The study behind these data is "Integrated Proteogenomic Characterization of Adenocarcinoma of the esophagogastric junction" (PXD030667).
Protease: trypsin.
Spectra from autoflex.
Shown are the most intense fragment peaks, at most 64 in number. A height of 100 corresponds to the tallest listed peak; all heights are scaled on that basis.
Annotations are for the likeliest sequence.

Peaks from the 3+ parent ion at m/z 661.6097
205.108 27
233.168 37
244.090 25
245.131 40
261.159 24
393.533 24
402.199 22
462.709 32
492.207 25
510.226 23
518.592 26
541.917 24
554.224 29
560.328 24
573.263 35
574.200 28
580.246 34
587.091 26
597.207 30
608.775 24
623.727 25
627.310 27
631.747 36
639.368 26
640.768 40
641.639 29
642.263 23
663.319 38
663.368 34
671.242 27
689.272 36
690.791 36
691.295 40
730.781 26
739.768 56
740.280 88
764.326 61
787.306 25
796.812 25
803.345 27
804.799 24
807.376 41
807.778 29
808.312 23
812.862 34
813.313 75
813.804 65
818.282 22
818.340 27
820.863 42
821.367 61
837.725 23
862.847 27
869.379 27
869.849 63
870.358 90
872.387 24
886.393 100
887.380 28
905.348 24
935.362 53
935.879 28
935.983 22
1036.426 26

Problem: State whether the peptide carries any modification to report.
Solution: Yes, specifically phosphorylation on S15.

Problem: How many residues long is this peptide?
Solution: Length: 17 residues.

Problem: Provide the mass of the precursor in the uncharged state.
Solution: It is 1981.807 Da, since (m/z − 1.00728) × 3 gives that value.

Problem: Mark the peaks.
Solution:
| m/z | ion |
|---|---|
| 245.131 | b(2)+ |
| 402.199 | y(4)-H3PO4+ |
| 492.207 | int(FTNE) |
| 573.263 | y(6)-H3PO4+ |
| 623.727 | y(11)-NH3++ |
| 671.242 | y(6)+ |
| 690.791 | y(13)-H3PO4++ |
| 691.295 | y(13)-H3PO4++ iso1 |
| 730.781 | y(13)-H2O++ |
| 739.768 | y(13)++ |
| 764.326 | y(14)-H3PO4++ |
| 804.799 | y(14)-NH3++ |
| 807.376 | y(8)-H3PO4+ |
| 808.312 | y(7)+ |
| 813.313 | y(14)++ |
| 820.863 | y(15)-H3PO4++ |
| 821.367 | y(15)-H3PO4++ iso1 |
| 869.849 | y(15)++ |
| 870.358 | y(15)++ iso1 |
| 886.393 | y(16)-H3PO4++ |
| 905.348 | y(8)+ |
| 935.362 | y(16)++ |
| 1036.426 | y(10)-H3PO4+ |

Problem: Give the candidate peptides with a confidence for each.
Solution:
#1 IMLFTNEDNPHGNDS[Phospho]AK [99%]